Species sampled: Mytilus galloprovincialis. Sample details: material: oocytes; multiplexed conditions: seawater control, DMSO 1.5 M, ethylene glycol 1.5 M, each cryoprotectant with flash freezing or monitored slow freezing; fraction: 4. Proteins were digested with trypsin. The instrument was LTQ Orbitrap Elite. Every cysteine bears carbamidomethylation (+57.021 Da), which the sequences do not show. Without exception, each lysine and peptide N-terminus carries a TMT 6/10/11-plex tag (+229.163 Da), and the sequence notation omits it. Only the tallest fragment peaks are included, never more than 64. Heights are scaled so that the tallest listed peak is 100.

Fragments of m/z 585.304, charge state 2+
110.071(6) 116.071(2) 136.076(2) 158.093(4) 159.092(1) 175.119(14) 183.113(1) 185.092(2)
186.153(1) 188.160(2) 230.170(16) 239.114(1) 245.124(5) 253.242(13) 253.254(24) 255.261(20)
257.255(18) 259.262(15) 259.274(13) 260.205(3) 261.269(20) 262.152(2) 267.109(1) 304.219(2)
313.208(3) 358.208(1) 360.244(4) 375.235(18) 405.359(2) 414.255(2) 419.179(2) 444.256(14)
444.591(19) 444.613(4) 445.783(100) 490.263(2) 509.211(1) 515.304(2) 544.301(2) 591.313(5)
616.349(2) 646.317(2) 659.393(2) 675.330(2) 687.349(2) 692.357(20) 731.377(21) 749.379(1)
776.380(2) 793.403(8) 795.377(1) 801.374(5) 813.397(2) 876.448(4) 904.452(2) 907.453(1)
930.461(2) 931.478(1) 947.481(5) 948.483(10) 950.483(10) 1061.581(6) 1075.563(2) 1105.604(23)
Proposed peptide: M[+15.9949]TTTDLSR
Conf.: 0.99
PTMs: oxidation on M1
Elemental formula: C44[13C]4H85N12[15N]O18S
Theoretical neutral mass: 1168.5961 Da
Cleavages seen: 7 of 7
Protein's organism: Mytilus galloprovincialis
Peak labels: {"175.119": "y1", "262.152": "y2", "375.235": "y3", "490.263": "y4", "591.313": "y5", "692.357": "y6", "793.403": "y7", "795.377": "b5", "158.093": "y1-17", "245.124": "y2-17", "358.208": "y3-17", "675.330": "y6-17", "776.380": "y7-17", "414.255": "b2-64", "515.304": "b3-64", "616.349": "b4-64", "731.377": "b5-64", "230.170": "tag ion"}